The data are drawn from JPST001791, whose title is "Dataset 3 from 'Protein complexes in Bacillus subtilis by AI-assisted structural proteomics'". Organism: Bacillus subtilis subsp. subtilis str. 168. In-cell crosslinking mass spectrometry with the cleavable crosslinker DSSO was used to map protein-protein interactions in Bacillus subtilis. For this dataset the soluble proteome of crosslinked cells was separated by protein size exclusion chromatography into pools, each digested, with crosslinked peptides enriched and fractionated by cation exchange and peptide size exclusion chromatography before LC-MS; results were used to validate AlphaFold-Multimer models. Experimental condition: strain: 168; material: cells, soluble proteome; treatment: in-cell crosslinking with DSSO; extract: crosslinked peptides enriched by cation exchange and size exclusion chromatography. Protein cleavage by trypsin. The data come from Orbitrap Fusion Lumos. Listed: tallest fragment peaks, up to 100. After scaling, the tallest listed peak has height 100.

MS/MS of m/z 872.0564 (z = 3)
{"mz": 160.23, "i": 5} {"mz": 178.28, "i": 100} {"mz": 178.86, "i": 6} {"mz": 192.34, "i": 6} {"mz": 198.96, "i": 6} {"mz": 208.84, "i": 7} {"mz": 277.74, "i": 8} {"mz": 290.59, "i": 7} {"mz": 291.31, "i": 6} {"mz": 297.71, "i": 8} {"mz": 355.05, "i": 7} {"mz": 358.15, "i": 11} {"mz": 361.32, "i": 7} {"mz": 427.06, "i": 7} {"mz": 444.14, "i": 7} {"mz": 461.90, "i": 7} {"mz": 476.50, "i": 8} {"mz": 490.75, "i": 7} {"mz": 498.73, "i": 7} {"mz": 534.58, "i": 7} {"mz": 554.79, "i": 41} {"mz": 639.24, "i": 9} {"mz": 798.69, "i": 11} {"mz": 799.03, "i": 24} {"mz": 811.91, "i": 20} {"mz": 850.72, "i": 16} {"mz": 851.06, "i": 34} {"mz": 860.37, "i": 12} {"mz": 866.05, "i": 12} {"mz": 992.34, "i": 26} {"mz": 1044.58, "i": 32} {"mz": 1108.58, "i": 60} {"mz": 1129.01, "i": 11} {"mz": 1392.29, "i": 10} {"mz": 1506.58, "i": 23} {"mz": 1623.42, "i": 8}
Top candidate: YGHNEM[+15.9949]DEPSTTQPM[+15.9949]LYDAVRK
Confidence in the match: 0.60
Not ruled out: -
Observed mass: 2613.147 Da
Ions assigned:
| m/z | ion |
|---|---|
| 358.15 | b3 |
| 554.79 | y9(2+) |
| 639.24 | b11(2+) |
| 798.69 | y20(3+) |
| 799.03 | y20(3+)+i |
| 811.91 | y14(2+) |
| 850.72 | p-CH4SO(3+) |
| 851.06 | p-CH4SO(3+)+i |
| 866.05 | p-H2O(3+) |
| 992.34 | b8 |
| 1044.58 | y9-CH4SO |
| 1108.58 | y9 |
| 1129.01 | y19(2+) |
| 1506.58 | b13 |